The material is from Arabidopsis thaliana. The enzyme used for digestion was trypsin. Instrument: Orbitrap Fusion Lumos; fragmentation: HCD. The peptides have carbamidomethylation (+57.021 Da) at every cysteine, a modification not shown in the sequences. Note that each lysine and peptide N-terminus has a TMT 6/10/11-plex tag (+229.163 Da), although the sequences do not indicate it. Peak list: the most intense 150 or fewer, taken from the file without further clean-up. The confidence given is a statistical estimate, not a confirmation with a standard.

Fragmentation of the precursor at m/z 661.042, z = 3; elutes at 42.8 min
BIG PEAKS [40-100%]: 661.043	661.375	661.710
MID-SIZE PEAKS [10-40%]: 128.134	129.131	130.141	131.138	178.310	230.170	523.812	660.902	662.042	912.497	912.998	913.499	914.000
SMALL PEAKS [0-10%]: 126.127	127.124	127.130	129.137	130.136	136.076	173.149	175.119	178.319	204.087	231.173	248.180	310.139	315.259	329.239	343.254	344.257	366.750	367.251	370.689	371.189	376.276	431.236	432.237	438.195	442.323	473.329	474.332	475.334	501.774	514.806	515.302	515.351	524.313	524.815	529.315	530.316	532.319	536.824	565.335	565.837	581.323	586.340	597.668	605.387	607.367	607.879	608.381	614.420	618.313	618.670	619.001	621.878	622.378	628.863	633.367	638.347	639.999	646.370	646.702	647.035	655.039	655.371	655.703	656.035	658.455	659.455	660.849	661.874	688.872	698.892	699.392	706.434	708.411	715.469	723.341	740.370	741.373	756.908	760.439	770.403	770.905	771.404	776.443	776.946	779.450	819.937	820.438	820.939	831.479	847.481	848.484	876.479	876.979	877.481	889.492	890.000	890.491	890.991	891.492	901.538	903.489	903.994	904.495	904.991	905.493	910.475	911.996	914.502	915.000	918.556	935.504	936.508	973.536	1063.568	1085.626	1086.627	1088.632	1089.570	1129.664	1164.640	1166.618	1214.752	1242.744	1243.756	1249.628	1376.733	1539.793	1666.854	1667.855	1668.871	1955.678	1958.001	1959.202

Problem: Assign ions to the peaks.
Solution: 366.750 = y5(2+) | 918.556 = y7 | 523.812 = y8(2+) | 581.323 = y9(2+) | 638.347 = y10(2+) | 1376.733 = y11 | 688.872 = y11(2+) | 1539.793 = y12 | 770.403 = y12(2+) | 819.937 = y13(2+) | 343.254 = b1 | 442.323 = b2 | 605.387 = b3 | 706.434 = b4 | 935.504 = b6 | 1063.568 = b7 | 1249.628 = b9 | 903.994 = b12(2+) | 515.351 = y3-17 | 614.420 = y4-17 | 715.469 = y5-17 | 901.538 = y7-17 | 514.806 = y8-18(2+) | 515.302 = y8-17(2+) | 315.259 = a1 | 655.039 = precursor-18(3+) | 655.371 = precursor-17(3+) | 661.043 = precursor(3+) | 136.076 = Y immonium | 230.170 = whole tag | 126.127 = reporter ion | 127.124 = reporter ion | 127.130 = reporter ion | 128.134 = reporter ion | 129.131 = reporter ion | 129.137 = reporter ion | 130.136 = reporter ion | 130.141 = reporter ion | 131.138 = reporter ion | 231.173 = whole tag iso1 | 344.257 = b1 iso1 | 367.251 = y5(2+) iso1 | 524.313 = y8(2+) iso1 | 524.815 = y8(2+) iso2 | 655.703 = precursor-17(3+) iso1 | 656.035 = precursor-17(3+) iso2 | 661.375 = precursor(3+) iso1 | 661.710 = precursor(3+) iso2 | 662.042 = precursor(3+) iso3 | 770.905 = y12(2+) iso1 | 771.404 = y12(2+) iso2 | 820.438 = y13(2+) iso1 | 820.939 = y13(2+) iso2 | 904.495 = b12(2+) iso1 | 904.991 = b12(2+) iso2 | 905.493 = b12(2+) iso3 | 936.508 = b6 iso1

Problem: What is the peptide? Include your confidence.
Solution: LVYTNDQGETVKGV
Match probability: 0.99

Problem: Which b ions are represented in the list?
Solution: b1, b2, b3, b4, b6, b7, b9 and b12.

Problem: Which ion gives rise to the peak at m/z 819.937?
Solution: Peak at m/z 819.937, assigned y13(2+): the last 13 residues (VYTNDQGETVKGV), charge 2+.

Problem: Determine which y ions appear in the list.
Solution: y5, y7, y8, y9, y10, y11, y12 and y13.